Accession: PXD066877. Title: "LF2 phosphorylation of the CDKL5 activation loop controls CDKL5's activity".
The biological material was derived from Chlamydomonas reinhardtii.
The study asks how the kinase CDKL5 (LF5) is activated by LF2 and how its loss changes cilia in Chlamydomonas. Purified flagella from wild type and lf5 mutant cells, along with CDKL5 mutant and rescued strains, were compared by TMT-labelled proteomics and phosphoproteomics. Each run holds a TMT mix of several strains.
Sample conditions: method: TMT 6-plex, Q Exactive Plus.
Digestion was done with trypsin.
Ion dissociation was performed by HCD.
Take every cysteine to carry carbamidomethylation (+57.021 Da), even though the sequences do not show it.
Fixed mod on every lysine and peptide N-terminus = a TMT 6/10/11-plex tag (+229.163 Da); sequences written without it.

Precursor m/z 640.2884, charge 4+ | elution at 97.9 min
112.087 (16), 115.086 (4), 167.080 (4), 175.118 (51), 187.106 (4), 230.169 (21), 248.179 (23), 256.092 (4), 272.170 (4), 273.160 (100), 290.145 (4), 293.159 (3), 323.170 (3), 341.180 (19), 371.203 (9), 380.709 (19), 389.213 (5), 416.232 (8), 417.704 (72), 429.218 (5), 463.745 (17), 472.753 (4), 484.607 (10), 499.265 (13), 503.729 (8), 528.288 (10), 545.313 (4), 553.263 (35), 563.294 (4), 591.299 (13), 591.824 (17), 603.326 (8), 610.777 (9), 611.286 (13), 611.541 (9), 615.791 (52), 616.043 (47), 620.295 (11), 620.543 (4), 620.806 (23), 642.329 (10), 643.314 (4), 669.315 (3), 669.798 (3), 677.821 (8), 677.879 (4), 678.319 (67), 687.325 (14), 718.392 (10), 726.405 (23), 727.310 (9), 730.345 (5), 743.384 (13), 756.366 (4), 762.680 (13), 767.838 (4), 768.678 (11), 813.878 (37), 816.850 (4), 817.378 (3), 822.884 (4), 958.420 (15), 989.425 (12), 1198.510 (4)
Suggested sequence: GESTRPS(ph)AAGDDVGDSSDVRDR [0.98]
Calculated mass: 2557.1245 Da
Precursor mass error: +0.0 ppm
Stretches of unproven order: G1-E2, S3-R5, P6-S7, A8-D11, G14-D15, S16-D18, V19-R20
Assignments: [(112.087, "imm(R-NH3)"), (175.118, "y1"), (230.169, "tag ion"), (273.160, "y4(2+)"), (290.145, "y2"), (371.203, "int(DVR)"), (380.709, "b5(2+)"), (416.232, "b2"), (417.704, "y7(2+)"), (429.218, "y3-NH3"), (463.745, "b7-H3PO4(2+)"), (499.265, "b8-H3PO4(2+)"), (503.729, "y9(2+)"), (528.288, "y4-NH3"), (545.313, "y4"), (553.263, "y10(2+)"), (563.294, "b10-H3PO4(2+)"), (610.777, "y11(2+)"), (615.791, "parent-H3PO4(4+)"), (616.043, "parent-H3PO4(4+)+i"), (620.806, "b11-H3PO4(2+)"), (642.329, "y5-H2O"), (643.314, "y5-NH3"), (669.798, "b11(2+)"), (678.319, "b12-H3PO4(2+)"), (727.310, "b12(2+)"), (730.345, "y6-NH3"), (743.384, "b5-NH3"), (756.366, "b14-H3PO4(2+)"), (767.838, "y15(2+)"), (813.878, "b15-H3PO4(2+)"), (817.378, "y7-NH3"), (958.420, "b18-H3PO4(2+)"), (989.425, "y9-NH3")]